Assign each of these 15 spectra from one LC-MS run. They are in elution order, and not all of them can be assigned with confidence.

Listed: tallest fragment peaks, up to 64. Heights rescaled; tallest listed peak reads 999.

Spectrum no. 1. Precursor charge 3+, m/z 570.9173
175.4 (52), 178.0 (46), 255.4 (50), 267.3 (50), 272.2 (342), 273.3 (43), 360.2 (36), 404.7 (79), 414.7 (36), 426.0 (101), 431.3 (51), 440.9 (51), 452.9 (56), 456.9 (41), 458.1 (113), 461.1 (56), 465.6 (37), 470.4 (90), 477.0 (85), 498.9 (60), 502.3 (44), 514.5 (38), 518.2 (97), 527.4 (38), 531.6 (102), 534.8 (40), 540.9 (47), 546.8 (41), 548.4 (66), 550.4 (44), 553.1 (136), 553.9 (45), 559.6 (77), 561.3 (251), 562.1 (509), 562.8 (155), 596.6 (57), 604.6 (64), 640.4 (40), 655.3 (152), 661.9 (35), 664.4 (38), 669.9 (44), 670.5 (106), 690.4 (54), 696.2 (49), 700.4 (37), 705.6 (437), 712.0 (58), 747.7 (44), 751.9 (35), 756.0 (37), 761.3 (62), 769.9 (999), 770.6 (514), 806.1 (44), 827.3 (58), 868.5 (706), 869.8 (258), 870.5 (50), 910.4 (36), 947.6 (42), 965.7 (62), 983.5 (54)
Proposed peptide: TAESDRSGGC(cam)QC(cam)GAVR
Match confidence: 0.98
Peaks accounted for: y7++ at 426.0, b9++ at 431.3, y15-H2O+++ or y15-NH3+++ at 531.6, y5 at 562.1, b12++ at 655.3, y12++ at 661.9, y6 at 690.4, y13++ at 705.6, y14++ at 769.9

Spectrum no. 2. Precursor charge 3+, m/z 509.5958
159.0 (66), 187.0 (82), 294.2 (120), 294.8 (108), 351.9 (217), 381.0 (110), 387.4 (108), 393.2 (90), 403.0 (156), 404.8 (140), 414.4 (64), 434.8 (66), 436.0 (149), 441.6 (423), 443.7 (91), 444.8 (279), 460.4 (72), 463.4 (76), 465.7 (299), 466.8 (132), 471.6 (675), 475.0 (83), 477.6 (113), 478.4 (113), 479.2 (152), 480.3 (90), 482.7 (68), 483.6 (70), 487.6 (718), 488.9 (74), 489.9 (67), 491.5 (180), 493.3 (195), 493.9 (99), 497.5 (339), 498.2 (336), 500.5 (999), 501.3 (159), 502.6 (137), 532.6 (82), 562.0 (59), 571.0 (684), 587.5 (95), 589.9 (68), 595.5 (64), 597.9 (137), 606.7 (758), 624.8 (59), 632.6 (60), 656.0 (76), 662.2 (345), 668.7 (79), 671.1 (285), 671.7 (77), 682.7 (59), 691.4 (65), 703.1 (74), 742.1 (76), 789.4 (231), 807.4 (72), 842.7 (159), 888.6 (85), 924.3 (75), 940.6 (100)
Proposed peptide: not identified

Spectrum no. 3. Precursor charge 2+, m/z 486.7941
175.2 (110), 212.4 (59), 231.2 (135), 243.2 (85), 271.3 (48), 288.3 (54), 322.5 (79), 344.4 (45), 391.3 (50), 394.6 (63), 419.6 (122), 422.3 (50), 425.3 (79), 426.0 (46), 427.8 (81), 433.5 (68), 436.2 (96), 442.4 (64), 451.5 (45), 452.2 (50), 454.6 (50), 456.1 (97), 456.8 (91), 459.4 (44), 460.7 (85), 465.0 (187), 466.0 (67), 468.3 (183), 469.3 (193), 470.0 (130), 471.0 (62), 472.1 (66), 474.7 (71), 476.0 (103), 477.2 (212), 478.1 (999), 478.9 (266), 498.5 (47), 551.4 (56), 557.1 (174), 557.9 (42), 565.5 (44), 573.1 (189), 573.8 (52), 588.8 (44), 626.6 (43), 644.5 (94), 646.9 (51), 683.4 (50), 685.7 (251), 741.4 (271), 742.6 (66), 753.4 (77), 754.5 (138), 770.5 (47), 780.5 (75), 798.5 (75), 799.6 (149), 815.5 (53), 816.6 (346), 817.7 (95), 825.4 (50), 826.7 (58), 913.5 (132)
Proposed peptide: unassigned

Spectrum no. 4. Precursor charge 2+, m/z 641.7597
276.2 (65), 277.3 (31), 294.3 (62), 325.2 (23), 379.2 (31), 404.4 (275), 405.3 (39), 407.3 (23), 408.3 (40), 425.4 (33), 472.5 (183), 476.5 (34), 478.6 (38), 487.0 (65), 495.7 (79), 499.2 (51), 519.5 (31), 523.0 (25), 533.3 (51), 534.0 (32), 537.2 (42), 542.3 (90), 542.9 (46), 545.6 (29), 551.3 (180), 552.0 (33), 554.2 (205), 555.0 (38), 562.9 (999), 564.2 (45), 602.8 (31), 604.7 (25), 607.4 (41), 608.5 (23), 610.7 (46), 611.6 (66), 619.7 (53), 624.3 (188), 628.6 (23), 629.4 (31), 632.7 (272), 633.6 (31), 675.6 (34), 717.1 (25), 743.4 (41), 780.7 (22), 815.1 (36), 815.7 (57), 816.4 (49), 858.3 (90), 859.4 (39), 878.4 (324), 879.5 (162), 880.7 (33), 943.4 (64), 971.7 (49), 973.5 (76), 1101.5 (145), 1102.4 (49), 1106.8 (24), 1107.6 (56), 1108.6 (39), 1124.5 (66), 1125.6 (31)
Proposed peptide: SAPKDEDDDQY
Match confidence: 0.85
Peaks accounted for: b5 at 499.2, b10-H2O++ at 542.3, b10++ at 551.3, y9++ at 562.9, precursor-H2O++ at 632.7, b7 at 743.4, b8 at 858.3, b8 iso1 at 859.4, b9 at 973.5, b10 at 1101.5, b10 iso1 at 1102.4, y9 at 1124.5, y9 iso1 at 1125.6

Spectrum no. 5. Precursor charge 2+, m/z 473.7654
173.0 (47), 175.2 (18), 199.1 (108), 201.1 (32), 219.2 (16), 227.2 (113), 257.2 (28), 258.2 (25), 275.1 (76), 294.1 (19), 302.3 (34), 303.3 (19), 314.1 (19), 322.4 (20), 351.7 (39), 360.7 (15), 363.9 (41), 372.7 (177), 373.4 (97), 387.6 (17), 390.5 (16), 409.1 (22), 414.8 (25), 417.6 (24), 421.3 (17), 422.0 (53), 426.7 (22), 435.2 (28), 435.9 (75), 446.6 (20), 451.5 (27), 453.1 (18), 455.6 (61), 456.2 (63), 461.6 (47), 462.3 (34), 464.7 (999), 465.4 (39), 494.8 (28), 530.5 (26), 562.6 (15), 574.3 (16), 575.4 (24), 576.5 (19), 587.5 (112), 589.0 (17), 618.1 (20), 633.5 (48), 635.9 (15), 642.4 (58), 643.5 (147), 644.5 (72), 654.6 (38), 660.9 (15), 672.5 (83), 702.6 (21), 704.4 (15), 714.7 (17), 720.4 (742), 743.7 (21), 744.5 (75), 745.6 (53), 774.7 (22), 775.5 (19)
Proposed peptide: LLSGSVDQK
Match confidence: 0.80
Peaks accounted for: a2 at 199.1, b2 at 227.2, y2-H2O at 257.2, y2 at 275.1, y3-NH3 at 373.4, precursor-H2O++ at 464.7, y6 at 633.5, b7 at 672.5, y7 at 720.4

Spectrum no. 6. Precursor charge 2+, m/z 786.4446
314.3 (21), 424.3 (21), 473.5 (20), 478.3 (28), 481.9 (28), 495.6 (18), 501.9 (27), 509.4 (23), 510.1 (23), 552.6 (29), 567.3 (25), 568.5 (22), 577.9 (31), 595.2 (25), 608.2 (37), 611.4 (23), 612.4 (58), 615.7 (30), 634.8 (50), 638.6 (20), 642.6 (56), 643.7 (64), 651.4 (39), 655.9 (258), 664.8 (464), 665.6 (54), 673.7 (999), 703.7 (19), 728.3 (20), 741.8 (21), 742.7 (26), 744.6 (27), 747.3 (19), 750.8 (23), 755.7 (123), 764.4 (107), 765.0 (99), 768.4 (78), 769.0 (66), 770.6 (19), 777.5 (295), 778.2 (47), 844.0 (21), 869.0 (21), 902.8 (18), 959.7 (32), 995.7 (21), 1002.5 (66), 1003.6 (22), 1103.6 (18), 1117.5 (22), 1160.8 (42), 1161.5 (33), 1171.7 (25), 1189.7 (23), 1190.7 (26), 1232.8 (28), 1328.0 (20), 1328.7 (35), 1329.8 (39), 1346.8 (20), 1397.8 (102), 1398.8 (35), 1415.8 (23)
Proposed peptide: no confident match

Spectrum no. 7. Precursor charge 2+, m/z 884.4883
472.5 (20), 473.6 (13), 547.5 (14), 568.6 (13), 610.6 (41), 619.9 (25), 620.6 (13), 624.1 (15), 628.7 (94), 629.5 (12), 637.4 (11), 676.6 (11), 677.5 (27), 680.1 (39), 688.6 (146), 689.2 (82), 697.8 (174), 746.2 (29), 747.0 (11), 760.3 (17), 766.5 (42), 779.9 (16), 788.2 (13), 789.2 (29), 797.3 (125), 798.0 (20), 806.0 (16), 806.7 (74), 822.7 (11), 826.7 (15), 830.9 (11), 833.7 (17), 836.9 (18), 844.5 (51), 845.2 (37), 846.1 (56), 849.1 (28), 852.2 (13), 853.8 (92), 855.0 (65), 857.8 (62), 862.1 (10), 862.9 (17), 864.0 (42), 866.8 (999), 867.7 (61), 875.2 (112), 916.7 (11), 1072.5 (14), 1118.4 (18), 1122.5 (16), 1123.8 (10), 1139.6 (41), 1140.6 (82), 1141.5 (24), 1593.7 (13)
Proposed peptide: no confident match

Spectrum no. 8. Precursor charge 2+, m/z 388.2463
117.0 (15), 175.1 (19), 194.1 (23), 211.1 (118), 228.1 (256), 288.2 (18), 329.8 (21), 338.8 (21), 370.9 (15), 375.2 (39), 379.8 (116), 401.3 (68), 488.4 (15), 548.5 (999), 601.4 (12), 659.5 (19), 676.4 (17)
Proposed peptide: GLGFLLR
Match confidence: 0.40
Runners-up: GIGFLLR [0.40]
Peaks accounted for for the leading candidate: y1 at 175.1, b3-NH3 at 211.1, b3 at 228.1, y2 at 288.2, b4 at 375.2, y3 at 401.3, y4 at 548.5, b6 at 601.4

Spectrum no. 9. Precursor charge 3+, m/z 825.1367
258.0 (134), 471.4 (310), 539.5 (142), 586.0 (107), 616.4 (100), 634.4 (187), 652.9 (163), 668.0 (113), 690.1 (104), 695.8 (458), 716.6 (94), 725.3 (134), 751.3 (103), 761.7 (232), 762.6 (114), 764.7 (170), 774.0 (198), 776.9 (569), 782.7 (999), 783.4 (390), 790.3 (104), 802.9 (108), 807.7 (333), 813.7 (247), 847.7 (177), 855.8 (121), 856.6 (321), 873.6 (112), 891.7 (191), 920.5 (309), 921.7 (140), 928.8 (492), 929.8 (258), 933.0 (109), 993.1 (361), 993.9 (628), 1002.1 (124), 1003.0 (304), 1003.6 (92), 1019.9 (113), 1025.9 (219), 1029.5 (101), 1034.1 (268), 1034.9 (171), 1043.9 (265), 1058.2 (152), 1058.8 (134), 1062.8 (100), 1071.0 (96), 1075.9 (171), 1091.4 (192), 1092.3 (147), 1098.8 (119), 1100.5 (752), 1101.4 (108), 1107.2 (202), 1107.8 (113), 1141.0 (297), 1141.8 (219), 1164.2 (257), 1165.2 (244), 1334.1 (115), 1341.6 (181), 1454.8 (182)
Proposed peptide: FIEGIRPDLVGSGIKEKYPVQK
Match confidence: 0.98
Peaks accounted for: y4 at 471.4, y19+++ at 695.8, b6 at 716.6, b21+++ at 776.9, b7 at 813.7, b16-H2O++ at 847.7, b16++ at 856.6, y7-H2O at 873.6, y7 at 891.7, b17++ at 920.5, b8 at 928.8, b8 iso1 at 929.8, y8 at 1019.9, b20-H2O++ at 1091.4, b20++ at 1100.5, b10 at 1141.0, b10 iso1 at 1141.8, y12 at 1334.1

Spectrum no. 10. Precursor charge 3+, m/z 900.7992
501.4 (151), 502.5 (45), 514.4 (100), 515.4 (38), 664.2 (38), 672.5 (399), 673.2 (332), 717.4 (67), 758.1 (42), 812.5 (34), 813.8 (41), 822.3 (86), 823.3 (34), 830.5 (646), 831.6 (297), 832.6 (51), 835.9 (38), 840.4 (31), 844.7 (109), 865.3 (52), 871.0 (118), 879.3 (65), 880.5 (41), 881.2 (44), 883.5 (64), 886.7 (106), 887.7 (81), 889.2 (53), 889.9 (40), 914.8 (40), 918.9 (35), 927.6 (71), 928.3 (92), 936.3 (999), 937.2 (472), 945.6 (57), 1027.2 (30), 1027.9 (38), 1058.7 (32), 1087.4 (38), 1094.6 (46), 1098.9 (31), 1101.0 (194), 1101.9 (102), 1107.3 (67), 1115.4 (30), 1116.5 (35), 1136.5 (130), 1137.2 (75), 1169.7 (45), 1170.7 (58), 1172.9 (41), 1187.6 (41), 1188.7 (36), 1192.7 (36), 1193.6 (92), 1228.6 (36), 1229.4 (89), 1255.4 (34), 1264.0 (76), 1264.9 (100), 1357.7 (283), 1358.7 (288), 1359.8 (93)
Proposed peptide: LGGLIC(cam)NERQTDRELDLSEALAAR
Match confidence: 0.90
Peaks accounted for: y5 at 501.4, y5 iso1 at 502.5, y12++ at 672.5, y7 at 717.4, y8-H2O at 812.5, b14++ at 822.3, y8 at 830.5, y8 iso1 at 831.6, y15++ at 844.7, b16++ at 936.3, y9 at 945.6, y10 at 1058.7, b19++ at 1101.0, b20++ at 1136.5, y11-H2O at 1169.7, y11 at 1187.6, y11 iso1 at 1188.7, b21++ at 1192.7, b12 at 1357.7, b12 iso1 at 1358.7

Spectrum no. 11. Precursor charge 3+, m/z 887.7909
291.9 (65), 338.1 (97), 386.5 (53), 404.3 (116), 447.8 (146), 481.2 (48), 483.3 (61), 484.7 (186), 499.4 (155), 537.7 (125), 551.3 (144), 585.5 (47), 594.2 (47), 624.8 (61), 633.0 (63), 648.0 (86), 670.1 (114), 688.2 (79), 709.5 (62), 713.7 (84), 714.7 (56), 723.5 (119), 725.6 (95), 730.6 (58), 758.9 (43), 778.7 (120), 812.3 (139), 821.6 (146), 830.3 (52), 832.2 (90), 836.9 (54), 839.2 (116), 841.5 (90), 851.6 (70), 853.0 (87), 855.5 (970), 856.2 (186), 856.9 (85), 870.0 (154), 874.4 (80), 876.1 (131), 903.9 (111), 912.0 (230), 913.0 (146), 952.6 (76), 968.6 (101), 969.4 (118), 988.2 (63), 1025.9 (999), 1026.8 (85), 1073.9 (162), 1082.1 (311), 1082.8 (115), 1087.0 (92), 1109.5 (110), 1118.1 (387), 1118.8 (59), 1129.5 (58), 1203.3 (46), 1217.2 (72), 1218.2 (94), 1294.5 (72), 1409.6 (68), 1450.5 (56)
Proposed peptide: EVAQAINIIPGFDGFC(cam)VGNNRELK
Match confidence: 0.90
Peaks accounted for: b5-H2O at 481.2, b5 at 499.4, b6-H2O at 594.2, b7-NH3 at 709.5, b14++ at 713.7, y13++ at 778.7, y7 at 830.3, y15++ at 855.5, y16++ at 912.0, b9 at 952.6, y17++ at 968.6, y18++ at 1025.9, y19++ at 1082.1, y20++ at 1118.1, y22++ at 1217.2

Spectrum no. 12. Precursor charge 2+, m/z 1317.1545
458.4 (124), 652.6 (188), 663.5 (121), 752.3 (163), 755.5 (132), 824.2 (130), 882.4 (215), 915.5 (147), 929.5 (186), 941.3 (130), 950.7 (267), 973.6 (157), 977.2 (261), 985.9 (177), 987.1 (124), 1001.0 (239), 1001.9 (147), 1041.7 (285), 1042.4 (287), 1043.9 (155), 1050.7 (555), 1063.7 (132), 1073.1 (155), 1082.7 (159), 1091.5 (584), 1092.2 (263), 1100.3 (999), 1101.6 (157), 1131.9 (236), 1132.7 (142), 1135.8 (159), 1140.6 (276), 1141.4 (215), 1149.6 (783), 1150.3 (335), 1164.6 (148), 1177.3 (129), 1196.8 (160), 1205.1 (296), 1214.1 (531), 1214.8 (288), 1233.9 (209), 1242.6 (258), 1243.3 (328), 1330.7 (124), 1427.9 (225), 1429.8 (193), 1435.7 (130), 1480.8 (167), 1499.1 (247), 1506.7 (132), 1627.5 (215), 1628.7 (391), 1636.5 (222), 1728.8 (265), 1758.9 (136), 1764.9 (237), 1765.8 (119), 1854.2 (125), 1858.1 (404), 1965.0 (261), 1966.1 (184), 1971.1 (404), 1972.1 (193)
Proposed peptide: unassigned

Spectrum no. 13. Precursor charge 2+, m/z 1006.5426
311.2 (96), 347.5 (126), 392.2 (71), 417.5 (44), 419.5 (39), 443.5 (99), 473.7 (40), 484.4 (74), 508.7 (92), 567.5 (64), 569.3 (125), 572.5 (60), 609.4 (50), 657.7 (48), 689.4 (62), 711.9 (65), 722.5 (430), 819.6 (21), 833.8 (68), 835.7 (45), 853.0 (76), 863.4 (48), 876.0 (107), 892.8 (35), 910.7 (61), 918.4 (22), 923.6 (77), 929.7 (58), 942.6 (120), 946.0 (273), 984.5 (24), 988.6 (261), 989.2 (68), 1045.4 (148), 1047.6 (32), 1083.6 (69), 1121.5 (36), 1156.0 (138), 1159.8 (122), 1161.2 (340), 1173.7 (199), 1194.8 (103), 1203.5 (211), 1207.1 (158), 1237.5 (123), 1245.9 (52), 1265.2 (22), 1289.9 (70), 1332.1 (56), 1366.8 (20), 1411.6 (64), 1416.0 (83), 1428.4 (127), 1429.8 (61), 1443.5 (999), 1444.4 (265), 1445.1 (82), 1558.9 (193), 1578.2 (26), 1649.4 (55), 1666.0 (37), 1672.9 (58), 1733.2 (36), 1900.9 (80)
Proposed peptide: INLLDPGEC(cam)AGLLEGILSK
Match confidence: 0.70
Peaks accounted for: y3 at 347.5, y4-NH3 at 443.5, b5 at 569.3, y14++ at 722.5, y9 at 929.7, a9 at 984.5, b10 at 1083.6, y12 at 1289.9, b13 at 1366.8, y14 at 1443.5, y14 iso1 at 1444.4, y15 at 1558.9, b16 at 1666.0

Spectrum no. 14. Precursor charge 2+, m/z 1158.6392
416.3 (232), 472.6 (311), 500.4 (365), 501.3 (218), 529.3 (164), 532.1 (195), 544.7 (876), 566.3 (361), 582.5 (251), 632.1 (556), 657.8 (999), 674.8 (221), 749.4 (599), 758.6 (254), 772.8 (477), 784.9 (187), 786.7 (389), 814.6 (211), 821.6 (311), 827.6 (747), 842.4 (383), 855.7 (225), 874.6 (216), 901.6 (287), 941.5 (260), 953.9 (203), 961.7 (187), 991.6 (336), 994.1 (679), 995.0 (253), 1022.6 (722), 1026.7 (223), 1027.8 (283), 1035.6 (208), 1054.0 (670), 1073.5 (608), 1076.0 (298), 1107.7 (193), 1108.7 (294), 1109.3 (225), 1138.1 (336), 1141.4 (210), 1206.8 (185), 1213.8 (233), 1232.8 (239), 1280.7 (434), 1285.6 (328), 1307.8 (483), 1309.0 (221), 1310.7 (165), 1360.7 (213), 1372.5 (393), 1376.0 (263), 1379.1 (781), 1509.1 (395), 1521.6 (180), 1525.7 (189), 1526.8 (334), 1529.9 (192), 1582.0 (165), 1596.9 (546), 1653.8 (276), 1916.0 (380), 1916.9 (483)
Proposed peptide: no confident match

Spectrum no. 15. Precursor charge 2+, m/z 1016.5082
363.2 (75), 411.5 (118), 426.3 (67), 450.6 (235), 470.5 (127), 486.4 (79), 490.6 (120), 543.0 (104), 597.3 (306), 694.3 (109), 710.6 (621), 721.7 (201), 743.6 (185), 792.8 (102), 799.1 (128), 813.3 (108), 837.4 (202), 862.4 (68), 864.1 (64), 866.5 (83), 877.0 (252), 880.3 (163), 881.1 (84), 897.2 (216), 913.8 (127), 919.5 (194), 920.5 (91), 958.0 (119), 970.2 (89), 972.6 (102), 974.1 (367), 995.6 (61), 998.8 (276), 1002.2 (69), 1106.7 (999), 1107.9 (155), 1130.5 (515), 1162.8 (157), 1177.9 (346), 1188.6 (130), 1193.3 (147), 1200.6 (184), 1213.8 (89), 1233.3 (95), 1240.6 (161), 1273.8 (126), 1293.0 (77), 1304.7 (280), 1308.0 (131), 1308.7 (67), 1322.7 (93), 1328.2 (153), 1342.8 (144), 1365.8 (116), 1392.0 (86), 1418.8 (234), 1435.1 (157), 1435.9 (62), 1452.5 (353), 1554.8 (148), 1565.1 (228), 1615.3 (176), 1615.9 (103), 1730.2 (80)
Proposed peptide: MDGIYSGMASPLVIFFQR
Match confidence: 0.99
Peaks accounted for: y4 at 597.3, y5 at 710.6, b8-H2O at 837.4, b10-H2O at 995.6, y9 at 1106.7, y10 at 1177.9, b13-H2O at 1304.7, b13 at 1322.7, y12 at 1365.8, y14 at 1615.9

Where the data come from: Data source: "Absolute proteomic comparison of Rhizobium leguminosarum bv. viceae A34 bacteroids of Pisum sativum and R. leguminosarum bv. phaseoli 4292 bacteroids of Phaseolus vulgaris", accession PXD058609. The sample: material: root nodule bacteroids. The peptides come from proteins digested with trypsin. How were the spectra acquired? On LTQ Orbitrap, using CID. Expect fragment mass errors of up to 0.5 m/z.